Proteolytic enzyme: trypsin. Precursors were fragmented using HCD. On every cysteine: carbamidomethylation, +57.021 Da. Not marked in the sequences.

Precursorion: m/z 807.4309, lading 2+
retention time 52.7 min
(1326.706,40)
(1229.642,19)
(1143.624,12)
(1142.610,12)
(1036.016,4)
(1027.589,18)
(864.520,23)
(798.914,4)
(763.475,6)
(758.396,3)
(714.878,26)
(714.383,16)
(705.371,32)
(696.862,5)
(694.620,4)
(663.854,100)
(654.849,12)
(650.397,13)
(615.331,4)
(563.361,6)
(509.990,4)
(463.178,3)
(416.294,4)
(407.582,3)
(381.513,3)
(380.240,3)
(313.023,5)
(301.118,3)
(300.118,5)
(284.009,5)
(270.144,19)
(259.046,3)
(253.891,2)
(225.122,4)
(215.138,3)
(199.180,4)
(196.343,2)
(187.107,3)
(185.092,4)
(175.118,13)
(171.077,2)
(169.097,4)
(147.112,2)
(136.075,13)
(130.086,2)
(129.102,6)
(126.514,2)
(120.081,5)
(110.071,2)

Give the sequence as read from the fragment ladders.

From precursor m/z 807.4309 and charge 2+, the neutral mass comes to 1612.847 Da.

Series: y; read from: C-terminus; start: water plus a proton (19.018):
y1 175.118: +156.100 = R
y3 416.294: +241.176 = maybe K + L/I; order not shown
y4 563.361: +147.067 = F
y5 650.397: +87.036 = S
y6 763.475: +113.078 = L/I
y7 864.520: +101.045 = T
y8 1027.589: +163.069 = Y
y9 1142.610: +115.021 = D
y10 1229.642: +87.032 = S
y11 1326.706: +97.064 = P
Delta mass, final y ion to intact peptide (MH+): 287.15 = maybe M + R; order not shown

That gives [287.15]PSDYTLSF[241.176]R; these steps do not settle the rest. Read L as L or I.

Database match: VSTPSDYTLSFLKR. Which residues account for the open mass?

Gap 287.15 -> VST (287.148)
Gap 241.176 -> LK (241.179)
Its calculated mass is 1612.846 Da, and the precursor gives 1612.847.

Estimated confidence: 99%
Fragment assignments: 120.081: immonium F, 136.075: immonium Y, 169.097: b2-H2O, 175.118: y1, 185.092: int(PS), 187.107: b2, 215.138: int(TL), 270.144: b3-H2O, 300.118: int(PSD), 416.294: y3, 463.178: int(PSDY), 563.361: y4, 615.331: y10(2+), 650.397: y5, 654.849: y11-H2O(2+), 663.854: y11(2+), 705.371: y12-H2O(2+), 714.383: y12(2+), 714.878: y12(2+)+i, 763.475: y6, 798.914: p-NH3(2+), 864.520: y7, 1027.589: y8, 1142.610: y9, 1229.642: y10, 1326.706: y11